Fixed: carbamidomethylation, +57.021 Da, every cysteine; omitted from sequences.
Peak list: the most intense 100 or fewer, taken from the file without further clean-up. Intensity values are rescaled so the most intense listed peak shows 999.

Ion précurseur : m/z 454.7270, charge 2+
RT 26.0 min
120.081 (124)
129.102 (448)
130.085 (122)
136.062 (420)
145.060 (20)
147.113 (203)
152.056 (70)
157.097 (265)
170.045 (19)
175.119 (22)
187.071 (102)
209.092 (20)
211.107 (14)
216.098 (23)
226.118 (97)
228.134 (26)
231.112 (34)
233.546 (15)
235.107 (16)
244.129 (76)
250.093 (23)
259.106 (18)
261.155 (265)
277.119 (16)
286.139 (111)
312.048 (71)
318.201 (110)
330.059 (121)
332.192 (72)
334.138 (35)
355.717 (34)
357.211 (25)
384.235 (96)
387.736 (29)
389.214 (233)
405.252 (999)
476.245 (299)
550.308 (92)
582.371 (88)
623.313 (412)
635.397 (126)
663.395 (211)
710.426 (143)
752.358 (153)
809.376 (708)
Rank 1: VGEFSGANK (firm)
Calculated monoisotopic mass: 907.4399 Da
Intensity explained: 56%
Bond coverage: 8 of 8
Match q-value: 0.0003
Protein match: Thioredoxin (TXN, P10599)
Residues: 86-94
Protein's organism: Homo sapiens
Residues the ladder does not order: none
Peak annotations:
y8 809.376
a2 129.102
y6 623.313
y5 476.245
b2 157.097
y2 261.155
y4 389.214
y1 147.113
y7 752.358
imm. F 120.081
y1-NH3 130.085
b3 286.139
GE internal 187.071
y2-NH3 244.129
y3 332.192
GEF internal 334.138
SGA internal 216.098
SG internal 145.060
EF-H2O internal 259.106
EF internal 277.119
FS internal 235.107

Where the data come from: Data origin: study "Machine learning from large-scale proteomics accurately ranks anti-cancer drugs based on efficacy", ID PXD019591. Sample origin: Homo sapiens. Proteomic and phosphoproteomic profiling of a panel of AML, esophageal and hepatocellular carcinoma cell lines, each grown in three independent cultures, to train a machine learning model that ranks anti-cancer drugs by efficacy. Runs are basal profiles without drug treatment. Sample details: material: cancer cell line. Protease: trypsin. Instrument for these spectra: Q Exactive Plus.